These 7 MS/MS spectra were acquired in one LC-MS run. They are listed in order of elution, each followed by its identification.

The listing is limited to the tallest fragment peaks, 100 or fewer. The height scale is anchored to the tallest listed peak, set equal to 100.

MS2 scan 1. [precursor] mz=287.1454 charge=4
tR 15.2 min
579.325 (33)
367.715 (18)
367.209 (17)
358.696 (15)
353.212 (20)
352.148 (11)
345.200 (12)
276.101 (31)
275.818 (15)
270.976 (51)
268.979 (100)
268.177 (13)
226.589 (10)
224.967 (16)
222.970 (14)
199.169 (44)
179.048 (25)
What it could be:
1) KRVPDHHPC(cam) (prob. 90%)
Calculated mass: 1144.5560 Da | Matched intensity: 30%
Peak annotations: 179.048 y1, 268.177 b2-17, 276.101 y2, 358.696 b6-17^2+, 367.209 b6^2+, 579.325 b5-17

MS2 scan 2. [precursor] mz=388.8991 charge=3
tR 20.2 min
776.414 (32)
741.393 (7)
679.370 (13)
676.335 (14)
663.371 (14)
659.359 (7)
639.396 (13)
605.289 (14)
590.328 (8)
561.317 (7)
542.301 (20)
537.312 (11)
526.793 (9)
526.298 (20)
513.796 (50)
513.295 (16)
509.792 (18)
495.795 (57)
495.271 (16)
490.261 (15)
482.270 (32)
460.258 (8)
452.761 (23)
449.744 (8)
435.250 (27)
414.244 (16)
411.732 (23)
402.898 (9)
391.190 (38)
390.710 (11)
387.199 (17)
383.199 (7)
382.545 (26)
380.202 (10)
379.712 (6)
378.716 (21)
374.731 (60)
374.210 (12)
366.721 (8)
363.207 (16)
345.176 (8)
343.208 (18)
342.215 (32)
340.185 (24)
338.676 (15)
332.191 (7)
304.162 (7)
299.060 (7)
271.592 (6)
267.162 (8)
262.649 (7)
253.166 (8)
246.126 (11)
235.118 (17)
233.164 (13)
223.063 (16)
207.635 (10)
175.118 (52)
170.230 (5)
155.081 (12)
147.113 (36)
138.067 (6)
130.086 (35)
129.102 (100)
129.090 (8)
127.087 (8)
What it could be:
1) LRPDSRPPVK (prob. 99%)
Calculated mass: 1163.6775 Da | Matched intensity: 32%
Peak annotations: 127.087 b2-17^2+, 129.102 y1-18, 130.086 y1-17, 147.113 y1, 175.118 b3-18^2+, 253.166 b2-17, 342.215 y6^2+, 363.207 b6^2+, 411.732 b7^2+, 460.258 b8^2+, 482.270 b4, 509.792 b9^2+, 526.298 y9^2+
Probably co-isolated: RKFEDVSER (3+, m/z 389.20): 304.162 y2, 391.190 y3, 490.261 y4, 561.317 b4, 605.289 y5, 676.335 b5

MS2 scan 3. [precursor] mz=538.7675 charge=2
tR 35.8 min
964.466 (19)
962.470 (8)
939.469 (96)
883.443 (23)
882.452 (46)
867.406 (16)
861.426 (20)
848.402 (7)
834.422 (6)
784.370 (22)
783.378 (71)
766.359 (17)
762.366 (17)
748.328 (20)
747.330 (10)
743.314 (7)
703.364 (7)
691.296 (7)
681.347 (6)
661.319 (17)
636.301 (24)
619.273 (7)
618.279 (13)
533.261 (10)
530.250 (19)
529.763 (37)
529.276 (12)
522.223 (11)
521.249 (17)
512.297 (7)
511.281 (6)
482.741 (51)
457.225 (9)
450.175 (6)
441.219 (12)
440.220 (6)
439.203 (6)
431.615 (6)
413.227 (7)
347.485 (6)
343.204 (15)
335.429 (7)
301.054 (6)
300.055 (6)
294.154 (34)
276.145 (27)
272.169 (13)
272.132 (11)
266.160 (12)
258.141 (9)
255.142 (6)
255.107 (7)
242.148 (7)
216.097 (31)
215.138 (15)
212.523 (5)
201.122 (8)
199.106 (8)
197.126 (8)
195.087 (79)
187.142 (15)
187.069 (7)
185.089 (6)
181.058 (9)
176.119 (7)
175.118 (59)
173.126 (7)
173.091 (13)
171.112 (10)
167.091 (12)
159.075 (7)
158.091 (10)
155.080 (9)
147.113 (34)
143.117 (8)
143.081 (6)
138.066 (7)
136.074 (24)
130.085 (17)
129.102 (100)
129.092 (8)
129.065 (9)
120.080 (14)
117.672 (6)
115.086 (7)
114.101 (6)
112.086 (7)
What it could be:
1) HGVFVGSSMR (prob. 99%)
Calculated mass: 1075.5233 Da | Matched intensity: 40%
Peak annotations: 112.086 immonium R-17, 120.080 immonium F, 158.091 y1-17, 167.091 a2, 175.118 y1, 195.087 b2, 266.160 a3, 276.145 b3-18, 294.154 b3, 413.227 a4, 441.219 b4, 529.763 precursor-18^2+, 530.250 precursor-17^2+, 636.301 y6, 766.359 y7-17, 783.378 y7, 882.452 y8, 939.469 y9

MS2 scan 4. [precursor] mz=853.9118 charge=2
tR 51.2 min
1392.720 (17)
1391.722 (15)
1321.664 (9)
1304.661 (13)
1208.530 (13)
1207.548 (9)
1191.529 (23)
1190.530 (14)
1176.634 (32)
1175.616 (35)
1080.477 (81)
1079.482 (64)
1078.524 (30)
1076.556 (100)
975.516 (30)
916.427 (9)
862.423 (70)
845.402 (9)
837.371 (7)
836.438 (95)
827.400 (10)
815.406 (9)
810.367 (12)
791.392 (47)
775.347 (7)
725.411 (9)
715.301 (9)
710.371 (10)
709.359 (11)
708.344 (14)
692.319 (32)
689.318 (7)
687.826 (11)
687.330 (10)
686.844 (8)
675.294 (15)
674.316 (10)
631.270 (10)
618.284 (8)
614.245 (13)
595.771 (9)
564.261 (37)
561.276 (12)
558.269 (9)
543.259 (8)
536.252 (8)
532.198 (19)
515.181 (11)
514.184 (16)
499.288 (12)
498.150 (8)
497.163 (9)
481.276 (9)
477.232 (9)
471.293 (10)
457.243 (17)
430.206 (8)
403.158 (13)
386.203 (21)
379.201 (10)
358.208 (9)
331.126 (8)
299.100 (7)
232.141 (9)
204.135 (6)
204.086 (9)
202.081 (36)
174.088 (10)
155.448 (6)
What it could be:
1) NSNSEVTLAVQSGSEGK (prob. 99%)
Calculated mass: 1705.8119 Da | Matched intensity: 49%
Peak annotations: 174.088 a2, 202.081 b2, 204.135 y2, 299.100 b3-17, 331.126 internal NSE, 386.203 internal AVQS, 403.158 b4, 477.232 y5, 514.184 b5-18, 515.181 b5-17, 532.198 b5, 564.261 y6, 614.245 b6-17, 631.270 b6, 674.316 y7-18, 675.294 y7-17, 692.319 y7, 715.301 b7-17, 791.392 y8, 827.400 b8-18, 845.402 b8, 862.423 y9, 916.427 b9, 975.516 y10, 1076.556 y11, 1175.616 y12, 1304.661 y13, 1391.722 y14, 1392.720 y14 13C

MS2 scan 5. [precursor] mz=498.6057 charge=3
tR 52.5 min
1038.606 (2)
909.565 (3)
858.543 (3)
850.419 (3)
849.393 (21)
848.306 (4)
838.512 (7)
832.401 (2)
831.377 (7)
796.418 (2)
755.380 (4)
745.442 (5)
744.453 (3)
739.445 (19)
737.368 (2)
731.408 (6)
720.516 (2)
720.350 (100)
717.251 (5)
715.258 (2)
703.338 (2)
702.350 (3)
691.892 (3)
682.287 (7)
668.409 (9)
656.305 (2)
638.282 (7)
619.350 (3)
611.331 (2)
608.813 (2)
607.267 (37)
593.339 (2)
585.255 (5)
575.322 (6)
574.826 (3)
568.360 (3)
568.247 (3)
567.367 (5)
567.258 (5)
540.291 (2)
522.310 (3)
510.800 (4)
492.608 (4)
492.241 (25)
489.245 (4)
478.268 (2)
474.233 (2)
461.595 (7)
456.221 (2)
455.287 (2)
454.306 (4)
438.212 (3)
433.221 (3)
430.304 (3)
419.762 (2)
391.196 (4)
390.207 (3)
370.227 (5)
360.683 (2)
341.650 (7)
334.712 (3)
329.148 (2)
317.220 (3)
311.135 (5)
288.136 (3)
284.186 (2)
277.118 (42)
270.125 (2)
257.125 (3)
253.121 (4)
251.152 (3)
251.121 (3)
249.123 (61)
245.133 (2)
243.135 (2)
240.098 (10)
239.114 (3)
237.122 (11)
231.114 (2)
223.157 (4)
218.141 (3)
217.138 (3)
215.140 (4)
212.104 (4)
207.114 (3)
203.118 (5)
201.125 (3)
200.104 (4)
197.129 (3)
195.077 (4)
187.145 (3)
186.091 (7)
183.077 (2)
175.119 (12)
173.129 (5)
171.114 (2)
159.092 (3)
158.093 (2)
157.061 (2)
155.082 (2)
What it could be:
1) QQAQEAVATHLGLK (prob. 99%)
Calculated mass: 1492.7998 Da | Matched intensity: 22%
Peak annotations: 239.114 b2-18, 240.098 b2-17, 257.125 b2, 284.186 y5^2+, 311.135 b3-17, 317.220 y3, 329.148 internal AQE, 334.712 y6^2+, 370.227 y7^2+, 419.762 y8^2+, 430.304 y4, 438.212 b4-18, 455.287 y9^2+, 456.221 b4, 492.608 precursor-18^3+, 510.800 y10-18^2+, 567.258 b5-18, 567.367 y5, 568.247 b5-17, 574.826 y11-18^2+, 575.322 y11-17^2+, 585.255 b5, 608.813 b12-18^2+, 619.350 y12^2+, 638.282 b6-18, 656.305 b6, 668.409 y6, 737.368 b7-18, 739.445 y7, 755.380 b7, 838.512 y8, 909.565 y9, 1038.606 y10
Probably co-isolated: FELDTSER (2+, m/z 498.73): 175.119 y1, 277.118 b2, 391.196 y3, 492.241 y4, 607.267 y5, 720.350 y6, 849.393 y7

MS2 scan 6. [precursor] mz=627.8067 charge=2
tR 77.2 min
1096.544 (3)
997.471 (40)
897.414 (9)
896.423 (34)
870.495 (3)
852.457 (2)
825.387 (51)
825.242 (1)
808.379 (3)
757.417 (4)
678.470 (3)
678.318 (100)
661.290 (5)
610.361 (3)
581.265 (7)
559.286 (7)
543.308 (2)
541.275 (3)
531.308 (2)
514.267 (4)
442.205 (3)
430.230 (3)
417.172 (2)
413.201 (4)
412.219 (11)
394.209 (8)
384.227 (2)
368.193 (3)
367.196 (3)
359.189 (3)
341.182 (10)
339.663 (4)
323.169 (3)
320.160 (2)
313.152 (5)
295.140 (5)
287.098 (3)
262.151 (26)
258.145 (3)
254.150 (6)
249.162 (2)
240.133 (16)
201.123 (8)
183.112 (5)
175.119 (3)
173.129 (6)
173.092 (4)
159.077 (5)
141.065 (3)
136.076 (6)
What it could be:
1) GTVTAFPGFDSR (prob. 99%)
Calculated mass: 1253.6041 Da | Matched intensity: 80%
Peak annotations: 141.065 b2-18, 159.077 b2, 173.092 internal TA, 173.129 internal TV-28, 175.119 y1, 183.112 internal TV-18, 201.123 internal TV, 240.133 b3-18, 258.145 b3, 262.151 y2, 320.160 internal TAF, 339.663 y6^2+, 341.182 b4-18, 359.189 b4, 412.219 b5-18, 413.201 y7^2+, 430.230 b5, 559.286 b6-18, 581.265 y5, 661.290 y6-17, 678.318 y6, 825.387 y7, 896.423 y8, 997.471 y9, 1096.544 y10

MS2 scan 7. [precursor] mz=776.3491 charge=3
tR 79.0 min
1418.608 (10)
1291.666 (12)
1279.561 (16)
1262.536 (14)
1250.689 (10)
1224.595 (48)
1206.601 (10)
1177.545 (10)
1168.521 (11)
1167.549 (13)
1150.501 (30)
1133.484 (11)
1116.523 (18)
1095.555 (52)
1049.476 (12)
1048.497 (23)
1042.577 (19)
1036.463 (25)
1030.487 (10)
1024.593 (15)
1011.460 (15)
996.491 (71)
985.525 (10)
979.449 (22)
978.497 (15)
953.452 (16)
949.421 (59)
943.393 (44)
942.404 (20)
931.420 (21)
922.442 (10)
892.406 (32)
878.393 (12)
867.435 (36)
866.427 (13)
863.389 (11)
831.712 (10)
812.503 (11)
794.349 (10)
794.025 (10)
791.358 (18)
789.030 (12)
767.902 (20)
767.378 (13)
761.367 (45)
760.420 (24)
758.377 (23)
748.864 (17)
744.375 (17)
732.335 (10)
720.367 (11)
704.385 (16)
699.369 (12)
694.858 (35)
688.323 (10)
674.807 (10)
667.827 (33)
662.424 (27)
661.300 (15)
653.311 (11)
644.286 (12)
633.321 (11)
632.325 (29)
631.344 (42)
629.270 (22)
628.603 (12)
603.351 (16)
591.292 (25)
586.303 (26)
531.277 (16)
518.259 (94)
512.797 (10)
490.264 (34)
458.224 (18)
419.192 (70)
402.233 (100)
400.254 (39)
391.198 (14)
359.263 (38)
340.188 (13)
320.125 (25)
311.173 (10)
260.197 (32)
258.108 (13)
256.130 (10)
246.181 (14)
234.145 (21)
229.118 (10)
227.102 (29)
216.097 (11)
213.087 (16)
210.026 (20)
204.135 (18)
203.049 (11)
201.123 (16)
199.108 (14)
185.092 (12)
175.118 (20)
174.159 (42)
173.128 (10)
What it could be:
1) DDGKLDFSAVENGSMETEPASK (prob. 99%)
Calculated mass: 2326.0271 Da | Matched intensity: 26%
Peak annotations: 234.145 y2, 256.130 b5-18^2+, 402.233 y4, 531.277 y5, 632.325 y6, 644.286 b6, 674.807 b13^2+, 761.367 y7, 791.358 b7, 878.393 b8, 892.406 y8, 931.420 b9-18, 949.421 b9, 979.449 y9, 1011.460 y19-18^2+, 1030.487 b10-18, 1036.463 y10, 1048.497 b10, 1133.484 y11-17, 1150.501 y11, 1177.545 b11, 1262.536 y12-17, 1279.561 y12, 1418.608 b14-17
Probably co-isolated: LSQEVEYLTEDVK (2+, m/z 776.89): 201.123 b2, 246.181 y2, 458.224 b4, 704.385 y6, 996.491 y8, 1095.555 y9, 1224.595 y10

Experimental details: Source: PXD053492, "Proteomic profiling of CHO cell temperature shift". Sample origin: Cricetulus griseus. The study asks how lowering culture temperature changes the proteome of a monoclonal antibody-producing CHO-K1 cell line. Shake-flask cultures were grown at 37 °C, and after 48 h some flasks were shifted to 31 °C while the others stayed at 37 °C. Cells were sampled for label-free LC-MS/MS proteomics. Conditions of this sample: strain: CHO-K1 (monoclonal antibody producing); material: cells; medium: SFM-II; treatment: temperature shift to 31 °C. Enzymatic digestion was performed using trypsin. Mass spectrometer Orbitrap Eclipse, fragmentation HCD.